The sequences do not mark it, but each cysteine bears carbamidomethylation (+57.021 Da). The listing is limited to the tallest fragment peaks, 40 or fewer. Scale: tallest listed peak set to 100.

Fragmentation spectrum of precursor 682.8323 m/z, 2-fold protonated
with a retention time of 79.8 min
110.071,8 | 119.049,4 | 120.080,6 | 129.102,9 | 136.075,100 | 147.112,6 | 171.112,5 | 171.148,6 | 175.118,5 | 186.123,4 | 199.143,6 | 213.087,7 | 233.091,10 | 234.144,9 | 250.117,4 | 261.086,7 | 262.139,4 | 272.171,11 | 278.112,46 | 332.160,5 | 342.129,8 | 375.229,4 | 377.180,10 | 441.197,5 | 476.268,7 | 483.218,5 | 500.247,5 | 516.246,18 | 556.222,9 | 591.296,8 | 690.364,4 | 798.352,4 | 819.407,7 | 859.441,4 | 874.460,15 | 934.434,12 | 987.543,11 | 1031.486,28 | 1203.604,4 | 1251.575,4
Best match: IGYPDEVDLESK
Reliability: 0.99
Also possible: n/a
Modifications: none | Molecular formula: C60H93N13O23 | Protein's organism: Mytilus edulis
Labelled peaks: y1-18 = 129.102, imm. Y = 136.075, y1 = 147.112, b2 = 171.112, int. PD = 213.087, y2 = 234.144, int. PDE = 342.129, int. PDEV = 441.197, y4 = 476.268, y9^2+ = 516.246, int. PDEVD = 556.222, y5 = 591.296, y6 = 690.364, y7 = 819.407, y8 = 934.434, y9 = 1031.486, y11 = 1251.575

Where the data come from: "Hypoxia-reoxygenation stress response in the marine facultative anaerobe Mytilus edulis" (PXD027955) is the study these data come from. Sampled organism(s): Mytilus edulis. Sample conditions: material: digestive gland mitochondria; extract: phosphoprotein enrichment; treatment: normoxic control. Digestion enzyme: trypsin. Note that the instrument was Q Exactive.